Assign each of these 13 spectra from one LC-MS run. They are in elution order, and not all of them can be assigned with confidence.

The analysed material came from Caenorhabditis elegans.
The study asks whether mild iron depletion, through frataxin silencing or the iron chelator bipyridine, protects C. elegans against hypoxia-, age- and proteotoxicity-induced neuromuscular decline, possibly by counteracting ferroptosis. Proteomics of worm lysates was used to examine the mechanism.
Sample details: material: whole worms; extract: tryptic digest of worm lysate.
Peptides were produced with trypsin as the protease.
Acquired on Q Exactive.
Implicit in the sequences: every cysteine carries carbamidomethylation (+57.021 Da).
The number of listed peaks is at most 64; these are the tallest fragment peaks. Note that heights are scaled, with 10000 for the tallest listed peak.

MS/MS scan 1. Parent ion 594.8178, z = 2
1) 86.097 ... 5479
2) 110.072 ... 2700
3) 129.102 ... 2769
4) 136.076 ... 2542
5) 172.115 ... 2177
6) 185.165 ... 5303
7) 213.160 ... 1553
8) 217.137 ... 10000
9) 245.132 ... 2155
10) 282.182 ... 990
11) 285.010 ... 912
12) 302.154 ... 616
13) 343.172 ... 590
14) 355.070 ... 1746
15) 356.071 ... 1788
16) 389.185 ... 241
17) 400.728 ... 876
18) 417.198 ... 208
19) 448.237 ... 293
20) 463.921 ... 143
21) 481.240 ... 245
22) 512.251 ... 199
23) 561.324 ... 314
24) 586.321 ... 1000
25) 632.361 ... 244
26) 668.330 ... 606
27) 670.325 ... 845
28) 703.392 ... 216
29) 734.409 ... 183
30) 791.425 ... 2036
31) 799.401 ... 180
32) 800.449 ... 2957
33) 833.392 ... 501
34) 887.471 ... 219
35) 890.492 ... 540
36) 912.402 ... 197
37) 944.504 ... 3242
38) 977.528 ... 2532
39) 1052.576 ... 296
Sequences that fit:
1. MIGSPAAIETAK | 99%
Error: -0.8 ppm
Share of listed intensity explained: 49%
Source protein: K Homology domain-containing protein (fubl-2, Q23487)
Residues: 190-201
Annotation: a2 (217.137); L/I immonium (86.097); y10 (944.504); y8 (800.449); y1-H2O (129.102); b2 (245.132); y8(2+) (400.728); b3 (302.154); y5 (561.324); y4 (448.237); y6 (632.361); b4 (389.185); y7 (703.392)

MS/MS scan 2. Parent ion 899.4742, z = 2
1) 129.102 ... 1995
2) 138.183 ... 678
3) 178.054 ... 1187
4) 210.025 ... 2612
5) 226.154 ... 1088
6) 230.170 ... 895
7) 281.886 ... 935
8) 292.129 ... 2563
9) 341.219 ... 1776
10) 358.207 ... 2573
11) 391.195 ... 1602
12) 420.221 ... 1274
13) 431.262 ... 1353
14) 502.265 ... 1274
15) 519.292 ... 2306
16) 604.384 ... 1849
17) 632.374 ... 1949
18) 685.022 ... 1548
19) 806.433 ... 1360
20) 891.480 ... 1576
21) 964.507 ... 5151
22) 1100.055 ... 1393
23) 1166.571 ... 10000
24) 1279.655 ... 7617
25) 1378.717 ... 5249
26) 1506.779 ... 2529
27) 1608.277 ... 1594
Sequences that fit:
1. KYQVISDTGTSFLGGPK | 90%
Error: +1.7 ppm
Share of listed intensity explained: 79%
Annotation: y12 (1166.571); y13 (1279.655); y14 (1378.717); y10 (964.507); y4 (358.207); internal YQ (292.129); y15 (1506.779); b4 (519.292); y1-H2O (129.102); b5 (632.374); a5 (604.384); internal QVI (341.219); internal YQV (391.195); y8 (806.433); b3 (420.221); b4-NH3 (502.265); y2-H2O (226.154)

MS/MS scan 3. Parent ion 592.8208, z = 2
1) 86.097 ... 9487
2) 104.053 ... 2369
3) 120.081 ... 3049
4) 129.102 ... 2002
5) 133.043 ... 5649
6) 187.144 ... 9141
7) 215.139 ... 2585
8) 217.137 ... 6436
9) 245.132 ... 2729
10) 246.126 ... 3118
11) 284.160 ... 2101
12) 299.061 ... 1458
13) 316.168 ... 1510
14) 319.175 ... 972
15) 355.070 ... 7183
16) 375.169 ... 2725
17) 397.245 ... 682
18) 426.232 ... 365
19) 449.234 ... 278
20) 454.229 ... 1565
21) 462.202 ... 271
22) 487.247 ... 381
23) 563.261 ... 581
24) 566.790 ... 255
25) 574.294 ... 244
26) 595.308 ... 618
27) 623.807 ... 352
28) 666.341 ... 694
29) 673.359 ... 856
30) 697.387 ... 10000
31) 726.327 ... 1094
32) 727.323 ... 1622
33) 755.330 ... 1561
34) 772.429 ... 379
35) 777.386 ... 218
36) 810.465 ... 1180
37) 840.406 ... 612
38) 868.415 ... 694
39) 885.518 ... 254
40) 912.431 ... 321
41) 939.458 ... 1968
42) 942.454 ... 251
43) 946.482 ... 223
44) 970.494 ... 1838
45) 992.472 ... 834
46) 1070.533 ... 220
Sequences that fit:
1. TLCIPLDQPK | 90%
Error: -0.0 ppm
Share of listed intensity explained: 50%
Source protein: proline--tRNA ligase (pars-1, Q22620)
Residues: 546-555
Annotation: y6 (697.387); L/I immonium (86.097); a2 (187.144); C(cam) immonium (133.043); b3 (375.169); b2 (215.139); y1-H2O (129.102); y8 (970.494); internal PLDQ (454.229); y7 (810.465); y4 (487.247)

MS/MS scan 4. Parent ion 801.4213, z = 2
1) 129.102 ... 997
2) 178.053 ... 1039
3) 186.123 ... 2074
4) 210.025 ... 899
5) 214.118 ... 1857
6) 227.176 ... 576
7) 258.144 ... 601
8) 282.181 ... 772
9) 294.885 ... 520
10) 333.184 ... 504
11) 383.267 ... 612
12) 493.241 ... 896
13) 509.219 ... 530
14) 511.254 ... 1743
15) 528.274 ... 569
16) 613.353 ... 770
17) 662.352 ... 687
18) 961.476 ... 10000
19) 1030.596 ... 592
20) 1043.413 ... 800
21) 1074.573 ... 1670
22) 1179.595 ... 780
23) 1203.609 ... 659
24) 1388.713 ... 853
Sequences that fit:
1. NVGGSLLPMASNSVQK | 90%
Error: +2.3 ppm
Share of listed intensity explained: 70%
Source protein: Embryonic developmental protein tofu-6 (tofu-6, Q09293)
Residues: 92-107
Annotation: y9 (961.476); a2 (186.123); b2 (214.118); b6-NH3 (511.254); y10 (1074.573); y1-H2O (129.102); y14 (1388.713); y6 (662.352); y2-NH3 (258.144); internal LL (227.176); b6 (528.274)

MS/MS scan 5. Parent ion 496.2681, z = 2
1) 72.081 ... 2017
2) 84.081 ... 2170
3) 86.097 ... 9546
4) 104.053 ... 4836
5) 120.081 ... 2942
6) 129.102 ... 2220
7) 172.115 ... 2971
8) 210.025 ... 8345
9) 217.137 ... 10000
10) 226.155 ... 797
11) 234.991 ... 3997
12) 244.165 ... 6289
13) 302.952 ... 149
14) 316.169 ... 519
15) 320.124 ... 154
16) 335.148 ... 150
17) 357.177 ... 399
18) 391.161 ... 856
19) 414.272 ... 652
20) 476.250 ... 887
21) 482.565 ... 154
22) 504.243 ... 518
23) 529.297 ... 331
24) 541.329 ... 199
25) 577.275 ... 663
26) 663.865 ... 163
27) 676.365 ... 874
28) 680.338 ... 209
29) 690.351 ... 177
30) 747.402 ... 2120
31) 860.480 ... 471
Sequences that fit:
1. MLAFDGIPK | 99%
Error: +0.8 ppm
Share of listed intensity explained: 68%
Source protein: NADH dehydrogenase [ubiquinone] 1 alpha subcomplex subunit 10, mitochondrial (nuo-4, Q21233)
Residues: 335-343
Annotation: a2 (217.137); L/I immonium (86.097); y2 (244.165); M immonium (104.053); F immonium (120.081); y1-H2O (129.102); K-NH3 immonium (84.081); y7 (747.402); y6 (676.365); internal AFDG (391.161); y2-H2O (226.155); y4 (414.272); b3 (316.169); y8 (860.480); y5 (529.297); internal FDG (320.124)

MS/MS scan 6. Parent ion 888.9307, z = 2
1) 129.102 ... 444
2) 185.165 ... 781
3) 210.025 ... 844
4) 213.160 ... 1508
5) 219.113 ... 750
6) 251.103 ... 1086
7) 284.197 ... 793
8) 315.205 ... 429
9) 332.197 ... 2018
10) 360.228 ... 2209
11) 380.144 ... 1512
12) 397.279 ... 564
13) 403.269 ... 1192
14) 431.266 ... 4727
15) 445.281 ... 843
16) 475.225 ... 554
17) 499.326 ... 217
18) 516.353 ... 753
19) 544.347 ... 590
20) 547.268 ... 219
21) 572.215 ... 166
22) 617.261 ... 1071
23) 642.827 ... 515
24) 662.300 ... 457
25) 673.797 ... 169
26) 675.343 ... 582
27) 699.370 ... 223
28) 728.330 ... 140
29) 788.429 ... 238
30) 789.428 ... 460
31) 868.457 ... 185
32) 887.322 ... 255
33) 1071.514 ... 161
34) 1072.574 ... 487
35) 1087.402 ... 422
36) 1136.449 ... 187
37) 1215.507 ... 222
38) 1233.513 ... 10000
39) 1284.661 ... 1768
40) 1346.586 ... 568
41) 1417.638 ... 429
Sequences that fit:
1. VLFAIPTDEEDEAAEK | 90%
Error: +0.2 ppm
Share of listed intensity explained: 72%
Source protein: Skp1-related protein (skr-7, G5EDY3)
Residues: 154-169
Annotation: y11 (1233.513); b4 (431.266); b3 (360.228); internal LFA (332.197); b2 (213.160); a4 (403.269); y11(2+) (617.261); internal LFAI (445.281); a2 (185.165); a5 (516.353); internal FA (219.113); b5 (544.347); y12 (1346.586); y6 (662.300); y1-H2O (129.102); y13 (1417.638); y11-H2O (1215.507); y5 (547.268); y10 (1136.449); y12(2+) (673.797); internal PTDEE (572.215)

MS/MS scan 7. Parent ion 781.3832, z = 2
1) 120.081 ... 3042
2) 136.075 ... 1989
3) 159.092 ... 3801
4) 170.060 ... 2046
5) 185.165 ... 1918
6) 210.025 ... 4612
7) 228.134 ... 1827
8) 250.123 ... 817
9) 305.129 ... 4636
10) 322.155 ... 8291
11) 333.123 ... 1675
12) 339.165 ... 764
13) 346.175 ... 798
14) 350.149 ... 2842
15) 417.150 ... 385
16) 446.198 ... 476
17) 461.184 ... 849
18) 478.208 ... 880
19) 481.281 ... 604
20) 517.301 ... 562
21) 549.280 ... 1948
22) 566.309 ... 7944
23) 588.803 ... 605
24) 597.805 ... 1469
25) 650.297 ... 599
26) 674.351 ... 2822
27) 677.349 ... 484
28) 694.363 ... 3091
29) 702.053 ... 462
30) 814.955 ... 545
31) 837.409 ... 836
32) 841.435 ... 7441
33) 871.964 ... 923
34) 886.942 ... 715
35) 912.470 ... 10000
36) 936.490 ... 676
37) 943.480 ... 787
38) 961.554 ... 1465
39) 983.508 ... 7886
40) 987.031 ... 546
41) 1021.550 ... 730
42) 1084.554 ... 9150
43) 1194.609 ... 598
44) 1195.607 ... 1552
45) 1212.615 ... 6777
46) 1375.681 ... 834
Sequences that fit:
1. WYQTAAFQPFFR | 99%
Error: +0.3 ppm
Share of listed intensity explained: 70%
Source protein: Glucosidase II subunit alpha (aagr-3, Q20239)
Residues: 637-648
Annotation: y7 (912.470); y9 (1084.554); a2 (322.155); y4 (566.309); y8 (983.508); y6 (841.435); y10 (1212.615); W immonium (159.092); y5 (694.363); F immonium (120.081); b2 (350.149); Y immonium (136.075); y4-NH3 (549.280); y10-H2O(2+) (597.805); b3 (478.208); b3-NH3 (461.184); y11 (1375.681); b5 (650.297); y10-H2O (1194.609); y5-NH3 (677.349)

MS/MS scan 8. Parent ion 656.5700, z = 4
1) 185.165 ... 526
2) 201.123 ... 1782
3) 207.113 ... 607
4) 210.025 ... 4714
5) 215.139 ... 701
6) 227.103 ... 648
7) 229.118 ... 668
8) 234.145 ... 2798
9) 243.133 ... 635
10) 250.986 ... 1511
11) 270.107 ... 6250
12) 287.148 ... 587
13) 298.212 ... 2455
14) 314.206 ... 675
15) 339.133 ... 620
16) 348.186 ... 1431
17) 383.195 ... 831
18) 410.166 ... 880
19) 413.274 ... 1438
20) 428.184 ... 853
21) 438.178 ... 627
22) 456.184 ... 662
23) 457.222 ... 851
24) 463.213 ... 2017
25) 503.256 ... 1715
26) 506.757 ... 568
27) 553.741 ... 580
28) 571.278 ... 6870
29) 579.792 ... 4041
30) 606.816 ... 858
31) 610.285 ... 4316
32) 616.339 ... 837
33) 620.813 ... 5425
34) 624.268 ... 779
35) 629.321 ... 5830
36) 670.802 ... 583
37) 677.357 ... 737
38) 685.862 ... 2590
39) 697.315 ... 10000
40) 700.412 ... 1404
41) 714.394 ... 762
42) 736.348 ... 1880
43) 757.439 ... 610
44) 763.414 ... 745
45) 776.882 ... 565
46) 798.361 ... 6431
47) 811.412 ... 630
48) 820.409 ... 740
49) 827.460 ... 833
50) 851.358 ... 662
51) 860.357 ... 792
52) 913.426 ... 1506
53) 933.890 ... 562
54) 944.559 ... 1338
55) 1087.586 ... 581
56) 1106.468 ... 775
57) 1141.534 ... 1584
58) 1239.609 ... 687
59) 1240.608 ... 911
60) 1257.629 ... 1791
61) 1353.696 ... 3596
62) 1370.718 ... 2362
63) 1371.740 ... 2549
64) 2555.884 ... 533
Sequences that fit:
1. QWLHLDHVEVLPGDWTSFDNSK | 90%
Error: +0.2 ppm
Share of listed intensity explained: 67%
Source protein: E1 ubiquitin-activating enzyme (uba-1, Q27481)
Residues: 466-487
Annotation: y6 (697.315); b9-NH3(2+) (571.278); y7 (798.361); internal PGD (270.107); b10(2+) (629.321); b10-NH3(2+) (620.813); y5 (610.285); b9(2+) (579.792); b11-NH3 (1353.696); y2 (234.145); b11(2+) (685.862); b11 (1370.718); y4 (463.213); b10 (1257.629); internal LD-CO (201.123); b9-NH3 (1141.534); b7-NH3 (913.426); y3 (348.186); b10-NH3 (1240.608); b7-NH3(2+) (457.222); b14(2+) (820.409); b11-NH3(2+) (677.357); b10-H2O (1239.609); internal LD (229.118); internal PGDW (456.184); b14-H2O(2+) (811.412); a2 (287.148); b8-NH3(2+) (506.757)

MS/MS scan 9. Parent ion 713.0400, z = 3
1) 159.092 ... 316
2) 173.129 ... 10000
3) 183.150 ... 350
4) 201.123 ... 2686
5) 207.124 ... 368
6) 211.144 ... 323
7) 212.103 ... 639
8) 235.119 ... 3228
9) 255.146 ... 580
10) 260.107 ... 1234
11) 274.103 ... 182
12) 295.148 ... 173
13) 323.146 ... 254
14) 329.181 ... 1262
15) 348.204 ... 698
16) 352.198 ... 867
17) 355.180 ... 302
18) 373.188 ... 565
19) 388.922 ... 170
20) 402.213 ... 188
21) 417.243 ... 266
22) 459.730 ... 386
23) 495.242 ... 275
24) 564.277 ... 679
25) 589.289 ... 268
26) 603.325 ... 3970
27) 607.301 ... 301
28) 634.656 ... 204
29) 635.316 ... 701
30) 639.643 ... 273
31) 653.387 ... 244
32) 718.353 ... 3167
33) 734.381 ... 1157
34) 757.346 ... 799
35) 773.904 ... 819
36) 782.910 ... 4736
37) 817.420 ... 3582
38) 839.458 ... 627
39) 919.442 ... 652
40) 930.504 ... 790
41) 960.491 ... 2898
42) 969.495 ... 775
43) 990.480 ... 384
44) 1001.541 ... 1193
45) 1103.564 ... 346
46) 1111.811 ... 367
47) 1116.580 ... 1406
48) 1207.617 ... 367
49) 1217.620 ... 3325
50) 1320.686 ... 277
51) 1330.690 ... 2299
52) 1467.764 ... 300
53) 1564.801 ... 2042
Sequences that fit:
1. TVQMIPHLTDAIVDWIER | 99%
Error: -2.6 ppm
Share of listed intensity explained: 88%
Source protein: CTP synthase (ctps-1, A0A8S4QD99)
Residues: 134-151
Annotation: a2 (173.129); y13(2+) (782.910); y4 (603.325); y6 (817.420); y10 (1217.620); internal PH (235.119); y5 (718.353); y16-NH3(2+) (960.491); b2 (201.123); y11 (1330.690); y13 (1564.801); y9 (1116.580); b3 (329.181); internal QM (260.107); y8 (1001.541); y12(2+) (734.381); internal HLT (352.198); y13-H2O(2+) (773.904); y7 (930.504); internal PHLTDA (635.316); internal IPH (348.204); internal PHLTD (564.277); y14(2+) (839.458); internal QMI (373.188); internal PH-CO (207.124); b11 (1207.617); internal IP-CO (183.150); internal IP (211.144); W immonium (159.092); y12 (1467.764); b12 (1320.686); y3 (417.243)

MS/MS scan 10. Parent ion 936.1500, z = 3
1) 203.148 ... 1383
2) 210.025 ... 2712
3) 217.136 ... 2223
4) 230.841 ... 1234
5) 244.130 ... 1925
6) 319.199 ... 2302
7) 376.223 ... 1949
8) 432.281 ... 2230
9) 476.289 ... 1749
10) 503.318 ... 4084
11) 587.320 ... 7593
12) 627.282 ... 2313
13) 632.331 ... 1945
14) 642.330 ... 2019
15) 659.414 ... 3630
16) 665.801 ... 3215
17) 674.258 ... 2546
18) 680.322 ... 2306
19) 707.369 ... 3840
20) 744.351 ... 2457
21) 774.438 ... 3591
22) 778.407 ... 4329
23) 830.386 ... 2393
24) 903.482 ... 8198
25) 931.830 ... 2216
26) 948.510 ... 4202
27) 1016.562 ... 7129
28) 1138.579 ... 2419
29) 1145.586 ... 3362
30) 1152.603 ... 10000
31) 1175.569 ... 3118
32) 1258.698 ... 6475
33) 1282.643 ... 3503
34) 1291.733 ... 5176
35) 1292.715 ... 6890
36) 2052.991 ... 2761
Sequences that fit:
1. VVGVHVFGVGSDEMLQGFAVAVTMGATK | 90%
Error: +3.1 ppm
Share of listed intensity explained: 26%
Source protein: Glutathione reductase, mitochondrial (gsr-1, Q93379)
Residues: 419-446
Annotation: y12 (1152.603); y8 (778.407); y10 (948.510); y7 (707.369); b13 (1282.643); y3 (319.199); y4 (376.223); y13-NH3(2+) (632.331); internal VGS (244.130)

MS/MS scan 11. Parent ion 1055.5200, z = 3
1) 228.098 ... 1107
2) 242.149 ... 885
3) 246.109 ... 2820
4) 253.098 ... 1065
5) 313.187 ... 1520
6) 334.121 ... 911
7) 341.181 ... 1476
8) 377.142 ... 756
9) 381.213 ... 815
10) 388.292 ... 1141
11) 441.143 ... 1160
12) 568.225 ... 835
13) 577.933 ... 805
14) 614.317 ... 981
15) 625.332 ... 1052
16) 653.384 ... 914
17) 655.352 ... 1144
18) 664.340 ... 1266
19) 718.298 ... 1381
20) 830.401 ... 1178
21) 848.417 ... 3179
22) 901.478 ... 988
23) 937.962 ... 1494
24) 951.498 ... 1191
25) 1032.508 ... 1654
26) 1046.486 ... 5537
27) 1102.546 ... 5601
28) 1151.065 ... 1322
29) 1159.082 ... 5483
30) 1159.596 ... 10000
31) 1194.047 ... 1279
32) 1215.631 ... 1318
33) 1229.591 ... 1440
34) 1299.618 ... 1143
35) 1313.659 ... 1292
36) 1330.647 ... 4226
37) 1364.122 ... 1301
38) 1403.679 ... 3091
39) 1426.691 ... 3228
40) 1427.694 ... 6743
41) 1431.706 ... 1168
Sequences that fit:
1. SGTIFDNIIITDSVEEAEAHAAETFDKLK | 90%
Error: -5.7 ppm
Share of listed intensity explained: 47%
Source protein: Calreticulin (crt-1, P27798)
Residues: 318-346
Annotation: y10 (1159.596); y20(2+) (1102.546); y21(2+) (1159.082); b8 (848.417); y25(2+) (1403.679); b3 (246.109); y17(2+) (937.962); b4-H2O (341.181); b7-NH3 (718.298); y22(2+) (1215.631); y8 (951.498); b8-H2O (830.401); y3 (388.292); b3-H2O (228.098)

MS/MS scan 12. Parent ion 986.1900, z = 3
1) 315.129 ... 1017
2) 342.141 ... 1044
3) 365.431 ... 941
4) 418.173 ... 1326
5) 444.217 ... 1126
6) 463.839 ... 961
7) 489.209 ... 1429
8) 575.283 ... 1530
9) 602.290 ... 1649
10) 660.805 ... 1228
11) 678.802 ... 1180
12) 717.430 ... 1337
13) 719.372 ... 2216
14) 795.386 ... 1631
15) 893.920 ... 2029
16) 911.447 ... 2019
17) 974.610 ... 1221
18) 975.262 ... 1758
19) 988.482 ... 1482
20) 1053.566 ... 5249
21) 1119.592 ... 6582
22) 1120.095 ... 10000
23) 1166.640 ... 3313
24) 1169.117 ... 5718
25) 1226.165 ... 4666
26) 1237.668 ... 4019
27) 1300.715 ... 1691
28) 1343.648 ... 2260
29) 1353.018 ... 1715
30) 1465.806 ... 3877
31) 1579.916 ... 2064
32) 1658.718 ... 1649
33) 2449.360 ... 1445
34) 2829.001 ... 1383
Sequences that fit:
1. ASGSGFLVGDSLTWIDLAIAQHSADLIAK | 60%
Annotation: y21(2+) M+1 (1120.095); y21(2+) (1119.592); y22(2+) (1169.117); y10 (1053.566); y12 (1237.668); y14 (1465.806); y11 (1166.640); b8 (719.372); b7-H2O (602.290); b6-H2O (489.209); b5-H2O (342.141)

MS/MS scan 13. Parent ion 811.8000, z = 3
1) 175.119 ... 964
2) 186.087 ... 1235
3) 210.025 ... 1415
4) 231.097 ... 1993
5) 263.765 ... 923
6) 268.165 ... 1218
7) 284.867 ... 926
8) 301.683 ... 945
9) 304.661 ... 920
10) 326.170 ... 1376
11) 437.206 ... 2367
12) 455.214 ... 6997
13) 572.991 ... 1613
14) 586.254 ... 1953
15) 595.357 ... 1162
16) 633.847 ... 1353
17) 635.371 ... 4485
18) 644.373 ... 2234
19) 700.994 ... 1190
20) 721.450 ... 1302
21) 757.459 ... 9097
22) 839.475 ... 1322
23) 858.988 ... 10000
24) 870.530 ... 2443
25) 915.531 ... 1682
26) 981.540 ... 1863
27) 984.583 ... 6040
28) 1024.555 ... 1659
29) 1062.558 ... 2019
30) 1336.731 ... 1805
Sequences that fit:
1. GQMIDRPLLLQALNIIQLVER | 90%
Error: -6.4 ppm
Share of listed intensity explained: 34%
Source protein: Citramalyl-CoA lyase, mitochondrial (C01G10.7, Q93167)
Residues: 301-321
Annotation: y6 (757.459); y8 (984.583); y7 (870.530); y5 (644.373); b12 (1336.731); b9 (1024.555); b2 (186.087); y1 (175.119)